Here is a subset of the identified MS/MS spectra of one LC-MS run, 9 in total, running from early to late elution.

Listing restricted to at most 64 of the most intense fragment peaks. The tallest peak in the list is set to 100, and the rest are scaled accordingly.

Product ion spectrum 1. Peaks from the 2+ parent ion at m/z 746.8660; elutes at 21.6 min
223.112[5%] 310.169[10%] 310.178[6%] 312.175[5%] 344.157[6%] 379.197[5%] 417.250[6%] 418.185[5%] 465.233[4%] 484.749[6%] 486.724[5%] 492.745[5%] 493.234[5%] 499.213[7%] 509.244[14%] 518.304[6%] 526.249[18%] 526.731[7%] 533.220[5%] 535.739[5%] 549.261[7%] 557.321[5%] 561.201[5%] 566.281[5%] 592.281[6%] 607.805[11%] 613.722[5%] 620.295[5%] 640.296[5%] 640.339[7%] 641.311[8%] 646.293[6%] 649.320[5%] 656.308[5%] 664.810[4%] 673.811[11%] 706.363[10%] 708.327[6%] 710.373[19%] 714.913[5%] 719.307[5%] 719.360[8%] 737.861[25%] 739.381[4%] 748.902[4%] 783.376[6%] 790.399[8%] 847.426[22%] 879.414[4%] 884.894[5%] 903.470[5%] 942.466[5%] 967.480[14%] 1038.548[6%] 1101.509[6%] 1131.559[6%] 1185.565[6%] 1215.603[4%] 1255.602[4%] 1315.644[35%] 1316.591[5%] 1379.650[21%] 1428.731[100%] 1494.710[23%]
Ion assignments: 310.178 [y2 +YK] | 526.249 [y4 +ES] | 710.373 [y6 +AI] | 847.426 [y7 +H] | 492.745 [y8^2+ +H] | 1131.559 [y9 +F] | 566.281 [y9^2+] | 1379.650 [y11 +TM[Oxidation]] | 509.244 [b4] | 646.293 [b5 +H] | 967.480 [b8 +HAI] | 592.281 [b10^2+ +ES] | 673.811 [b11^2+ +Y] | 379.197 [y3-18] | 1315.644 [y11-64] | 344.157 [b3-18] | 719.360 [b6-64] | 790.399 [b7-64] | 664.810 [b11-18^2+] | 737.861 [precursor-18^2+] | 533.220 [int. TM[Oxidation]FH]
Rank 1: ITM[Oxidation]FHHAIESYK, confident
Mass error: -0.4 ppm; Backbone bonds with an ion: 8 of 11; Source protein: Imidazolonepropionase related amidohydrolase (CCNA_02050, A0A0H3C824); Organism: Caulobacter vibrioides; Observed mass: 1491.717 Da; Order not shown by the fragments: T2-M3, A7-I8, E9-S10

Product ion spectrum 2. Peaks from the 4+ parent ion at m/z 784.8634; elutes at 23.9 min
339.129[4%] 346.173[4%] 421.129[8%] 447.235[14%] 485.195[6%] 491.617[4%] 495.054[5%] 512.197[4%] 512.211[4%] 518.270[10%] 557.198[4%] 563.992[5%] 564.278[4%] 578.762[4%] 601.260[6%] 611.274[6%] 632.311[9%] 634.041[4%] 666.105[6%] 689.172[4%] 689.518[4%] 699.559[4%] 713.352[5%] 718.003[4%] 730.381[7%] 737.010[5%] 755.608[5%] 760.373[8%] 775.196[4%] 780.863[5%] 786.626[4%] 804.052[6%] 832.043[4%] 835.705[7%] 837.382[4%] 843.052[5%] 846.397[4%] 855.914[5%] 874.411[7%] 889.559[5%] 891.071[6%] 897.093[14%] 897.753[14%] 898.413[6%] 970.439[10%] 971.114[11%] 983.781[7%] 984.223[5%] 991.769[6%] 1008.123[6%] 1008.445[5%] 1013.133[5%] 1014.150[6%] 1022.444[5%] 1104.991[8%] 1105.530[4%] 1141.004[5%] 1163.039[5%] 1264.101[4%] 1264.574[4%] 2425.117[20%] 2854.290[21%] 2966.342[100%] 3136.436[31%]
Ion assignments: 447.235 [y5] | 518.270 [y6 +A] | 632.311 [y7 +N] | 760.373 [y8 +Q] | 718.003 [y21^3+] | 737.010 [y22^3+ +G] | 2425.117 [y24 +TD] | 897.093 [y26^3+ +YT] | 970.439 [y28^3+ +GY] | 2966.342 [y29 +G] | 1013.133 [y30^3+ +A] | 611.274 [b6] | 835.705 [b24^3+] | 846.397 [y17-18^2+] | 3136.436 [precursor]
Rank 1: VAGGYYTTDGFSAHKTGKEADGYQNAGASGR, fairly confident
Mass error: -1.2 ppm; Backbone bonds with an ion: 12 of 30; Source protein: Vitamin B12 receptor (CCNA_01826, A0A0H3C7I0); Organism: Caulobacter vibrioides; Observed mass: 3135.424 Da; Order not shown by the fragments: G4-Y5, T8-D9, F11-Y23, G27-R31

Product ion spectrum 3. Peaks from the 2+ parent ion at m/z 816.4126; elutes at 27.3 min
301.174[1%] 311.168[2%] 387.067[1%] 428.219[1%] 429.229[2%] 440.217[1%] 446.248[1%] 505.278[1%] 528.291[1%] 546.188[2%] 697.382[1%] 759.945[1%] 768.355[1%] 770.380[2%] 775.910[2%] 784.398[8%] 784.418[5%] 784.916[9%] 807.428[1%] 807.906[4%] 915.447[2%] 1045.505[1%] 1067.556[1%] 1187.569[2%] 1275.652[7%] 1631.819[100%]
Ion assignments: 446.248 [y3 +RDR] | 1275.652 [y12] | 428.219 [b5] | 697.382 [b8 +VVA] | 429.229 [y3-17] | 770.380 [y7-18] | 1187.569 [y11-17] | 784.418 [precursor-64^2+] | 807.906 [precursor-17^2+] | 1631.819 [precursor] | 784.916 [precursor-64^2+ isotope]
Rank 1: AAVDAVVAM[Oxidation]GVADRDR, fairly confident
Mass error: +0.6 ppm; Backbone bonds with an ion: 4 of 15; Source protein: Aminoacyl peptidase (CCNA_02753, A0A0H3C9W9); Organism: Caulobacter vibrioides; Observed mass: 1630.811 Da; Order not shown by the fragments: A1-D4, V6-A8, M9-D13, R14-R16

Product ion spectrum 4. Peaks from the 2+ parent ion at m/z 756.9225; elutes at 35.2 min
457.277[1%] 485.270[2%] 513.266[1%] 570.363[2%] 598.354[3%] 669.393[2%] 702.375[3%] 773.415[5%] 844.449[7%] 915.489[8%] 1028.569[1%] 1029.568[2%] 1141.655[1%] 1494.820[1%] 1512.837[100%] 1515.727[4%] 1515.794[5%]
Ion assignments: 702.375 [y6] | 773.415 [y7 +A] | 844.449 [y8 +A] | 915.489 [y9 +A] | 1028.569 [y10 +I] | 1141.655 [y11 +L] | 485.270 [b5] | 598.354 [b6 +I] | 669.393 [b7 +A] | 457.277 [a5] | 570.363 [a6] | 1512.837 [precursor] | 1029.568 [y10 isotope]
Rank 1: KGGELIAAAGIEIDR, fairly confident
Mass error: -0.2 ppm; Backbone bonds with an ion: 6 of 14; Source protein: 2,3-bisphosphoglycerate-dependent phosphoglycerate mutase (gpmA, B8GYN6); Organism: Caulobacter vibrioides; Observed mass: 1511.830 Da; Order not shown by the fragments: K1-E4, G10-R15

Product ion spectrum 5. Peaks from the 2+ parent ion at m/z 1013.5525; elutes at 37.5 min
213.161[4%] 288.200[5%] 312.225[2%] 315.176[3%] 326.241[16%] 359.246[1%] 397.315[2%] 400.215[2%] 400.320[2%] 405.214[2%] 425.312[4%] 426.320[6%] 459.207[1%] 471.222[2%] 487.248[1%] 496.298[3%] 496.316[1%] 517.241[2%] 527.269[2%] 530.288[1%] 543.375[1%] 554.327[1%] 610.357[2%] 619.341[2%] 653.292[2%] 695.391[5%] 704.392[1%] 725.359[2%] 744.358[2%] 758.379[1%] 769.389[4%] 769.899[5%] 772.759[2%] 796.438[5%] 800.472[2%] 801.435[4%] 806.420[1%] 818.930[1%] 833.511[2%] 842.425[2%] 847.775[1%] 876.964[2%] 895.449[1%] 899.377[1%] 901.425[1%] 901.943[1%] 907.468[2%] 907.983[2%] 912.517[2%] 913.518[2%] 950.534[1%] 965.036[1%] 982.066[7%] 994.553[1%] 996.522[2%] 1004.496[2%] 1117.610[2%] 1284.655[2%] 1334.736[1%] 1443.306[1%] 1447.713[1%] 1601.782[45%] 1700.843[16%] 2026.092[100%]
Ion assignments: 288.200 [y2 +LR] | 359.246 [y3 +A] | 496.298 [y4 +H] | 695.391 [y6 +AQ] | 1284.655 [y12] | 1447.713 [y13 +Y] | 1601.782 [y15 +PG] | 1700.843 [y16 +V] | 907.468 [y17^2+ +I] | 213.161 [b2 +VI] | 326.241 [b3 +I] | 425.312 [b4 +V] | 806.420 [y7-17] | 744.358 [y14-17^2+] | 842.425 [y16-17^2+] | 397.315 [a4] | 2026.092 [precursor]
Rank 1: VIIVPGYGM[Oxidation]AVSQAQHALR, confident
Mass error: +3.7 ppm; Backbone bonds with an ion: 9 of 18; Source protein: NAD(P) transhydrogenase subunit beta (CCNA_03412, A0A0H3CEU9); Organism: Caulobacter vibrioides; Observed mass: 2025.090 Da; Order not shown by the fragments: V1-I2, P5-G6, G8-Q13, A14-Q15, L18-R19

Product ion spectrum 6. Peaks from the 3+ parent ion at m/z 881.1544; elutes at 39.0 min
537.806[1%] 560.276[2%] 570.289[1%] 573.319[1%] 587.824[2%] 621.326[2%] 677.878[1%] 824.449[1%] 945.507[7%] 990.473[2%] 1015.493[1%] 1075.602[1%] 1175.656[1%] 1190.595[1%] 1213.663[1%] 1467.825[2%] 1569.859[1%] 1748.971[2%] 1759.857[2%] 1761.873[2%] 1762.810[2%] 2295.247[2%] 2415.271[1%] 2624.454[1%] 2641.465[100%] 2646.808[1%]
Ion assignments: 573.319 [y5] | 945.507 [y8 +PFQ] | 587.824 [y10^2+ +TK] | 2415.271 [y21] | 621.326 [b11^2+] | 677.878 [b12^2+ +L] | 1467.825 [b13 +I] | 2295.247 [b20] | 2641.465 [precursor]
Rank 1: LLTGERPEPTFLITKPFQPETVK, fairly confident
Mass error: -4.3 ppm; Backbone bonds with an ion: 7 of 22; Source protein: Anti-anti sigma factor/receiver protein PhyR (phyR, A0A0H3CBZ6); Organism: Caulobacter vibrioides; Observed mass: 2640.441 Da; Order not shown by the fragments: T3-F11, T14-K15, P16-Q18, P19-E20, T21-K23

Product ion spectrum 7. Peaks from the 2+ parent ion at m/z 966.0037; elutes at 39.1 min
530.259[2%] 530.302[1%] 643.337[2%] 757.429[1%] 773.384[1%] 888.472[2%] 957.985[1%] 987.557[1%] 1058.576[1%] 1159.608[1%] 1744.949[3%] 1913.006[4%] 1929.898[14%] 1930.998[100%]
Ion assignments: 530.302 [y5] | 757.429 [y7 +NL] | 888.472 [y8 +M] | 987.557 [y9 +V] | 1058.576 [y10 +A] | 1159.608 [y11 +T] | 1744.949 [y16] | 530.259 [b5] | 643.337 [b6 +L] | 1930.998 [precursor]
Rank 1: ADKSQLETAVMNLAVNAR, fairly confident
Mass error: -0.7 ppm; Backbone bonds with an ion: 9 of 17; Source protein: histidine kinase (cckA, A0A0H3C8Q4); Organism: Caulobacter vibrioides; Observed mass: 1929.993 Da; Order not shown by the fragments: A1-D2, K3-Q5, N12-L13, A14-R18

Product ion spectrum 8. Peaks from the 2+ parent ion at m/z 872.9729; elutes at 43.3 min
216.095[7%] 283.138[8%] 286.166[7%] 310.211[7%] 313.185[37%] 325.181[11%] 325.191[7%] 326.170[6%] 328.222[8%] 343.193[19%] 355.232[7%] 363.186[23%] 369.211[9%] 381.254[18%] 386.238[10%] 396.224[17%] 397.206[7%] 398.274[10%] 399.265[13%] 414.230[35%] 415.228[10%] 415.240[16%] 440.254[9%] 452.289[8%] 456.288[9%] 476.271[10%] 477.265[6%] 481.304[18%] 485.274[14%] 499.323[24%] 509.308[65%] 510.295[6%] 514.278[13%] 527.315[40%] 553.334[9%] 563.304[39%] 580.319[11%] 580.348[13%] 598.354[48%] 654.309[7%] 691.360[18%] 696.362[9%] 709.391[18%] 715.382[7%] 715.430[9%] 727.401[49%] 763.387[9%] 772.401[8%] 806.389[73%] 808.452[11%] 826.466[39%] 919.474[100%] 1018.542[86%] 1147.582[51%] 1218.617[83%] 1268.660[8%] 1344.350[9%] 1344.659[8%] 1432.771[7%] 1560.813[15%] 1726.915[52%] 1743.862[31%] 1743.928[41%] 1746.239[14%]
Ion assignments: 363.186 [y3 +SEK] | 476.271 [y4 +I] | 563.304 [y5 +S] | 691.360 [y6 +Q] | 806.389 [y7 +D] | 919.474 [y8 +I] | 1018.542 [y9 +V] | 1147.582 [y10 +E] | 1218.617 [y11 +A] | 1560.813 [y14 +QTL] | 313.185 [b3 +LAQ] | 414.230 [b4 +T] | 527.315 [b5 +L] | 598.354 [b6 +A] | 727.401 [b7 +E] | 826.466 [b8 +V] | 772.401 [y14-17^2+] | 396.224 [b4-18] | 397.206 [b4-17] | 509.308 [b5-18] | 510.295 [b5-17] | 580.348 [b6-18] | 709.391 [b7-18] | 808.452 [b8-18] | 386.238 [a4] | 499.323 [a5] | 216.095 [int. QS]
Rank 1: LAQTLAEVIDQSISEK, confident
Mass error: +3.3 ppm; Backbone bonds with an ion: 12 of 15; Source protein: Glutamate dehydrogenase/leucine dehydrogenase (CCNA_02164, A0A0H3CBC2); Organism: Caulobacter vibrioides; Observed mass: 1743.931 Da; Order not shown by the fragments: L1-A2, S14-K16

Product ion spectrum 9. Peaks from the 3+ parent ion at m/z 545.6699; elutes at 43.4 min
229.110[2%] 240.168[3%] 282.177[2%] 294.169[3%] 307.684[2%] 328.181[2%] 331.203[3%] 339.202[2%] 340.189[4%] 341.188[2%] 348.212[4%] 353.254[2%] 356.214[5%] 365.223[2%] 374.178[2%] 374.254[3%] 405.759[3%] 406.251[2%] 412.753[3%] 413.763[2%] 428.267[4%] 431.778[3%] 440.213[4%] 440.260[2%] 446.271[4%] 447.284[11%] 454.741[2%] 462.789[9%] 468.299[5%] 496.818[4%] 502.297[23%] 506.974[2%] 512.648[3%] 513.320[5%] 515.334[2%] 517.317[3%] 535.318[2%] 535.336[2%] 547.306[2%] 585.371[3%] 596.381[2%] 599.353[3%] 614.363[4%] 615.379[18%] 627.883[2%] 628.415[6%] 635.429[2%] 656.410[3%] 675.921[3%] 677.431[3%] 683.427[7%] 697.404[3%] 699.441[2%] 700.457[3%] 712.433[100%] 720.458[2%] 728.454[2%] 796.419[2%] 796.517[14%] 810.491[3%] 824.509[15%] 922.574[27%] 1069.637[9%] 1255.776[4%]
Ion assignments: 502.297 [y4] | 615.379 [y5 +I] | 712.433 [y6 +P] | 922.574 [y8 +PL] | 1069.637 [y9 +F] | 535.318 [y9^2+] | 627.883 [y11^2+ +GK] | 512.648 [y14^3+ +PAL] | 810.491 [b8] | 675.921 [y12-17^2+] | 348.212 [b7-18^2+] | 240.168 [a3] | 339.202 [int. PALG] | 446.271 [int. LGKF] | 614.363 [int. PALGKF]
Rank 1: VPALGKFPLPIEVVR, confident
Mass error: -2.5 ppm; Backbone bonds with an ion: 8 of 14; Source protein: Ribose-5-phosphate isomerase A (rpiA, B8GYT0); Organism: Caulobacter vibrioides; Observed mass: 1633.988 Da; Order not shown by the fragments: P2-L4, G5-K6, E12-R15

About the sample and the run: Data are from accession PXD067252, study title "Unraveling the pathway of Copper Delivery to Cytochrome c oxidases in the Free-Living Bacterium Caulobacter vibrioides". Sample species: Caulobacter vibrioides NA1000. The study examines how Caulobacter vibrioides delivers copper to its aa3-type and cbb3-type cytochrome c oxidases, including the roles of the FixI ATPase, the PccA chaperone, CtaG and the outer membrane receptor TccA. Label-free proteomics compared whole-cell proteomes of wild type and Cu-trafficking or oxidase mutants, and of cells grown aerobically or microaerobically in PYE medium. Conditions of this sample: strain: NA1000; material: whole cells. Enzyme: trypsin. These spectra were measured on timsTOF Pro.